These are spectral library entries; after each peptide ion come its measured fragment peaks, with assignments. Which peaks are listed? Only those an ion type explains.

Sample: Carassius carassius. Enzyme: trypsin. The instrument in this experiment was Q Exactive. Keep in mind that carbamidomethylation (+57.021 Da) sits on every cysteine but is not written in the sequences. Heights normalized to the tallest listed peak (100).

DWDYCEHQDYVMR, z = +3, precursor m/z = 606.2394
175.119: 13 <y1>
274.118: 100 <a2>
284.102: 14 <b2-H2O>
302.113: 20 <b2>
474.719: 22 <y7^2>
568.289: 33 <y4>
683.308: 18 <y5>
700.789: 63 <y10^2>
758.299: 34 <y11^2>
811.370: 37 <y6>
948.437: 50 <y7>
Est. probability: 0.99